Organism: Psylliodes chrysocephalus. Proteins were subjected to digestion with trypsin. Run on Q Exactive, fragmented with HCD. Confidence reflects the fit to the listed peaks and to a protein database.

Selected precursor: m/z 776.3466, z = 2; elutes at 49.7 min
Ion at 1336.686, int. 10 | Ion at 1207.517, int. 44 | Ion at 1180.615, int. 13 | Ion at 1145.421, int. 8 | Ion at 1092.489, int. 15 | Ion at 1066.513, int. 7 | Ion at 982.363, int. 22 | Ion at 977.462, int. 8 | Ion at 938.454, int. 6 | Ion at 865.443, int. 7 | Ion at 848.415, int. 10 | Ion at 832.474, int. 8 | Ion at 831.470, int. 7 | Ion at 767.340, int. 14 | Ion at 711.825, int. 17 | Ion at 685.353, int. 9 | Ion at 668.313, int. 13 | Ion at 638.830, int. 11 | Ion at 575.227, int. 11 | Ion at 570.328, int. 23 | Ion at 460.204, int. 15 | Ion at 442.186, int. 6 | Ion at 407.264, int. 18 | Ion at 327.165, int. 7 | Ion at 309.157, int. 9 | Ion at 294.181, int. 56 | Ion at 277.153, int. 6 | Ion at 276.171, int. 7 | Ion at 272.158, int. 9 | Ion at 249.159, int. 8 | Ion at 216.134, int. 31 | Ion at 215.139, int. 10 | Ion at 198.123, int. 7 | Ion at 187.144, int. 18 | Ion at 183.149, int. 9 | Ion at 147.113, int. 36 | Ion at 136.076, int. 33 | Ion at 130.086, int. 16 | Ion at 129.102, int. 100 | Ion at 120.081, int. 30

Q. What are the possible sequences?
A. (+42.01)-SSKDDEYDYLFK
Confidence in the match: 0.99

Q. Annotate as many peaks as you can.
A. 120.081 is F immonium, 129.102 is y1-H2O, 130.086 is y1-NH3, 136.076 is Y immonium, 147.113 is y1, 198.123 is int SK-H2O, 216.134 is int SK, 276.171 is y2-H2O, 277.153 is y2-NH3, 294.181 is y2, 327.165 is b3-H2O, 407.264 is y3, 460.204 is b4, 570.328 is y4, 575.227 is b5, 668.313 is y10^2+, 685.353 is y5, 711.825 is y11^2+, 767.340 is p-H2O^2+, 848.415 is y6, 977.462 is y7, 982.363 is b8, 1092.489 is y8, 1145.421 is b9, 1207.517 is y9

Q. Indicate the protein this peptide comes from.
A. Ras-related protein Rab-11A (PSYICH_LOCUS8720, A0A9P0CXD7), residues 2 to 13.

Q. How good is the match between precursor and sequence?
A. Using the theoretical m/z of 776.3461, one obtains an error of +0.6 ppm.

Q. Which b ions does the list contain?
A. b4, b5, b8 and b9.